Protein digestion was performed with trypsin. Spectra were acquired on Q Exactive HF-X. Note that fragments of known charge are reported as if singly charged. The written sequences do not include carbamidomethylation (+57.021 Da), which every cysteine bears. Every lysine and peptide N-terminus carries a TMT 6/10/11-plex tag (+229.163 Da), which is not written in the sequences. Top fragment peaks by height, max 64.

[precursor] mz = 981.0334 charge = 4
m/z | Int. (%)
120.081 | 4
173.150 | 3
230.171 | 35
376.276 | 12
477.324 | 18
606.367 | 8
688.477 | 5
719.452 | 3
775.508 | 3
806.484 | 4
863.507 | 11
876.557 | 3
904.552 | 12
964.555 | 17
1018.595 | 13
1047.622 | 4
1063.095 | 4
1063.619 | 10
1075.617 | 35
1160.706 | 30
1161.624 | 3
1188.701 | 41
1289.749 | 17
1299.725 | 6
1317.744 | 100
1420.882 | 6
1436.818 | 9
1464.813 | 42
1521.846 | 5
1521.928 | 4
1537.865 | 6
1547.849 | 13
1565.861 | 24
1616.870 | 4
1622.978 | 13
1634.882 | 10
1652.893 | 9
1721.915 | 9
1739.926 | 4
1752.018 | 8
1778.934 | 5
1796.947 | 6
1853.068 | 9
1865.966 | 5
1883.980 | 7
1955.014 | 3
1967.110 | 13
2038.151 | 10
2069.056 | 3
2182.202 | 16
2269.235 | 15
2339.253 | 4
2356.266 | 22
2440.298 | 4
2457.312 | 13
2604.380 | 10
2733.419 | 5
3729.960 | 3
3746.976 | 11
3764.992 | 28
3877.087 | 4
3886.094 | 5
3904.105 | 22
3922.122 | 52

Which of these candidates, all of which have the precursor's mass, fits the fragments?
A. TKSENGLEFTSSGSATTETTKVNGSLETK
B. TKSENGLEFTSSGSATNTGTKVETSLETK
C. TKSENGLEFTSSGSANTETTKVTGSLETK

Candidate C, TKSENGLEFTSSGSANTETTKVTGSLETK.

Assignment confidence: 0.98
Assigned peaks: {"y1": 376.28, "y2": 477.32, "y3": 606.37, "y4": 719.45, "y5": 806.48, "y6": 863.51, "y7": 964.56, "y8": 1063.62, "y9": 1420.88, "y10": 1521.93, "y11": 1622.98, "y12": 1752.02, "y13": 1853.07, "y14": 1967.11, "y15": 2038.15, "y16^2": 1063.10, "y17": 2182.20, "y18": 2269.24, "y19": 2356.27, "y20": 2457.31, "y21": 2604.38, "y22": 2733.42, "b2": 688.48, "b3": 775.51, "b4": 904.55, "b5": 1018.60, "b6": 1075.62, "b7": 1188.70, "b8": 1317.74, "b9": 1464.81, "b10": 1565.86, "b11": 1652.89, "b12": 1739.93, "b13": 1796.95, "b14": 1883.98, "b15": 1955.01, "b16": 2069.06, "y19-NH3": 2339.25, "y20-NH3": 2440.30, "b8-H2O": 1299.73, "b10-H2O": 1547.85, "b11-H2O": 1634.88, "b12-H2O": 1721.92, "b13-H2O": 1778.93, "b14-H2O": 1865.97, "a4": 876.56, "a6": 1047.62, "a7": 1160.71, "a8": 1289.75, "a9": 1436.82, "a10": 1537.87, "imm F": 120.08, "cleaved tag": 230.17}